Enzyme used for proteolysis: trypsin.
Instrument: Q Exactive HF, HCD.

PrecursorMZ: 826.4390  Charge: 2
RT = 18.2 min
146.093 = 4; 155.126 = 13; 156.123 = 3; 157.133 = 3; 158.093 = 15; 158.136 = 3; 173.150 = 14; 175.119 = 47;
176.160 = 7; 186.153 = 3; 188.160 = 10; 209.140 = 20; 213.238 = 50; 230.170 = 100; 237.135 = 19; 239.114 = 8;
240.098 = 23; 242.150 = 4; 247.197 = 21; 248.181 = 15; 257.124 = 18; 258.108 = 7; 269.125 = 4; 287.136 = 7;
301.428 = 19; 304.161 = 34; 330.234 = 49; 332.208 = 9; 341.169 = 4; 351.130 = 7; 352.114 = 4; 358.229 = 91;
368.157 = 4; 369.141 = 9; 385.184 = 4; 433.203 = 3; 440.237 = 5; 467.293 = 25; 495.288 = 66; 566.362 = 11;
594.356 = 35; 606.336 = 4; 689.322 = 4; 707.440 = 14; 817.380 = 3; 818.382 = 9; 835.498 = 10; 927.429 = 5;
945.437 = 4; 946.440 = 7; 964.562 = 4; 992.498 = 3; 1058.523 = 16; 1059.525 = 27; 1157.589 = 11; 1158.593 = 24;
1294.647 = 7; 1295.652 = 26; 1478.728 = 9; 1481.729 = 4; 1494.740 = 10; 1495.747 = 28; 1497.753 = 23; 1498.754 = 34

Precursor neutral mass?
The value is 1650.863 Da, the product of (m/z − 1.00728) and 2.

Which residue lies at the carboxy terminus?
Arginine, R.

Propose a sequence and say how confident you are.
(+229.16)-QHVLQQQQEER
Certainty: near certain, 99%
Not ruled out: -

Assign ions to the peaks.
230.170: intact tag, 358.229: b1, 495.288: b2, 330.234: a1, 175.119: y1, 594.356: b3, 304.161: y2, 467.293: a2, 240.098: internal QE-18, 209.140: internal HV-28, 237.135: internal HV, 257.124: internal QQ, 1058.523: y8, 158.093: y1-17, 707.440: b4, 566.362: a3, 1157.589: y9, 835.498: b5, 258.108: internal QE, 1294.647: y10, 287.136: y2-17, 927.429: y7-18, 945.437: y7, 385.184: internal QQQ, 242.150: internal LQ, 689.322: y5, 433.203: y3, 817.380: y6

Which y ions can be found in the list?
y1, y2, y3, y5, y6, y7, y8, y9 and y10.

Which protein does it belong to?
Protein bassoon (Bsn, O88737), residues 2432 to 2442.

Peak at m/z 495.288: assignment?
That peak, m/z 495.288, is b2: the first 2 residues (QH), charge 1+.